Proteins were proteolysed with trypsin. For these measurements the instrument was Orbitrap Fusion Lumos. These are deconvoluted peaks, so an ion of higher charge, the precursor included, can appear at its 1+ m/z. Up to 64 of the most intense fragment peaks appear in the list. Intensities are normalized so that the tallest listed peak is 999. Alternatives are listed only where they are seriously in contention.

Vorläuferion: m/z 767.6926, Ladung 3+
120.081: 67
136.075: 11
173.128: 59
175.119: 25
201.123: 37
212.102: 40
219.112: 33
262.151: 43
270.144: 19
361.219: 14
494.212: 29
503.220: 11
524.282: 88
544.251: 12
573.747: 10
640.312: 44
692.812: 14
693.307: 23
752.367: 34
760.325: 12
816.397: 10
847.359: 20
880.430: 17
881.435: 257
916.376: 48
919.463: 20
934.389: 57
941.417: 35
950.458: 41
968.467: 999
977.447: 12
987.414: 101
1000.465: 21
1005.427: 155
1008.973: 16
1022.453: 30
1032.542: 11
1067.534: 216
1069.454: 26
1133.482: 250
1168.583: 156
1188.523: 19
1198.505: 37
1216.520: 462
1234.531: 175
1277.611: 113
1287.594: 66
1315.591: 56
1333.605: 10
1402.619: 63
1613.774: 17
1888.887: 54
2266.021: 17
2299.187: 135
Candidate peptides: {"FASTHTDSSAQTVSLEDYVSR": 0.99}
PTMs: none
Chemical formula: C97H149N27O38
Theoretical neutral mass: 2300.0557 Da
Error: +0.1 ppm
Cleavages seen: 14 of 20
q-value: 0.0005
Fragment matches:
120.081: 67 "immonium F"
136.075: 11 "immonium Y"
173.128: 59 "int(TV-CO)"
175.119: 25 "y1"
201.123: 37 "int(TV)"
212.102: 40 "unknown"
219.112: 33 "b2"
262.151: 43 "y2"
270.144: 19 "unknown"
361.219: 14 "y3"
494.212: 29 "b10-H2O++"
503.220: 11 "b10++"
524.282: 88 "y4"
544.251: 12 "b5"
573.747: 10 "unknown"
640.312: 44 "y11-NH3++"
692.812: 14 "unknown"
693.307: 23 "unknown"
752.367: 34 "unknown"
760.325: 12 "b7"
816.397: 10 "unknown"
847.359: 20 "b8"
880.430: 17 "unknown"
881.435: 257 "y7"
916.376: 48 "b9-H2O"
919.463: 20 "unknown"
934.389: 57 "b9"
941.417: 35 "unknown"
950.458: 41 "y8-H2O"
968.467: 999 "y8"
977.447: 12 "unknown"
987.414: 101 "b10-H2O"
1000.465: 21 "unknown"
1005.427: 155 "b10"
1008.973: 16 "unknown"
1022.453: 30 "unknown"
1032.542: 11 "unknown"
1067.534: 216 "y9"
1069.454: 26 "unknown"
1133.482: 250 "b11"
1168.583: 156 "y10"
1188.523: 19 "unknown"
1198.505: 37 "unknown"
1216.520: 462 "b12-H2O"
1234.531: 175 "b12"
1277.611: 113 "unknown"
1287.594: 66 "unknown"
1315.591: 56 "b13-H2O"
1333.605: 10 "b13"
1402.619: 63 "b14-H2O"
1613.774: 17 "unknown"
1888.887: 54 "unknown"
2266.021: 17 "unknown"
2299.187: 135 "unknown"